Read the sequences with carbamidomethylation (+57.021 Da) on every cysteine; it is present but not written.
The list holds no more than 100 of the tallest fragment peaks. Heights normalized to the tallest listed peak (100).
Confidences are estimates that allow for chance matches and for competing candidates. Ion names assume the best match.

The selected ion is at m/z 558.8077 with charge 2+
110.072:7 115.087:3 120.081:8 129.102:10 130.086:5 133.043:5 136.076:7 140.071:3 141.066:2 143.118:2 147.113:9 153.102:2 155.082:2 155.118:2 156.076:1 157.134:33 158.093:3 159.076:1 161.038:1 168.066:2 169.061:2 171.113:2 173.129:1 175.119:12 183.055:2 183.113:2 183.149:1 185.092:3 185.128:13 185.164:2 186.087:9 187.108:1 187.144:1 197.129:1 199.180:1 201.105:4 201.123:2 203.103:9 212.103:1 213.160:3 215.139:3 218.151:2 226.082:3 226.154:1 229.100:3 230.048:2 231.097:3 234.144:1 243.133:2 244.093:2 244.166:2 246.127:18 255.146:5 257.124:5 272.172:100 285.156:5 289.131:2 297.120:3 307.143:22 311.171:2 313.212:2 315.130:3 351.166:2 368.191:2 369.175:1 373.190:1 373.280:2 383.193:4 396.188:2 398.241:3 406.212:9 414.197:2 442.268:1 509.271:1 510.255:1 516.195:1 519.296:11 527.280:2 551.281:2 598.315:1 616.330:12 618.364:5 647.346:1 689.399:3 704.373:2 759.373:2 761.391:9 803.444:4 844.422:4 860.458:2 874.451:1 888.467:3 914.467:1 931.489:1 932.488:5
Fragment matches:
m/z 147.113: y1+ +K
m/z 307.143: y2+ +C
m/z 406.212: y3+ +V
m/z 519.296: y4+ +L
m/z 618.364: y5+ +V
m/z 689.399: y6+ +A
m/z 803.444: y7+ +N
m/z 932.488: y8+ +E
m/z 185.128: b2+ +AL
m/z 598.315: b6+
m/z 129.102: y1-H2O+
m/z 130.086: y1-NH3+
m/z 289.131: y2-H2O+
m/z 157.134: a2+
m/z 285.156: internal-NAV
m/z 297.120: internal-ENA-H2O
m/z 315.130: internal-ENA
m/z 373.190: internal-LVC
m/z 398.241: internal-NAVL
m/z 414.197: internal-ENAV
m/z 133.043: imm. C(cam)
Top hit: ALENAVLVCK, 99%
Chemical formula: C48H85N13O15S | Calculated mass: 1115.6009 Da | Intensity explained: 32% | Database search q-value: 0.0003 | Protein match: Gamma-soluble NSF attachment protein (LOC118266173, A0A9R0EHR5) | Protein positions: 76-85 | Protein's organism: Spodoptera frugiperda | Precursor neutral mass: 1115.601 Da | Order taken from the database: A1-L2

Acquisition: Organisms in this study: Spodoptera frugiperda and Trichoplusia ni. Proteolysis: trypsin. The software merged each recognised isotope cluster into one peak at charge 1.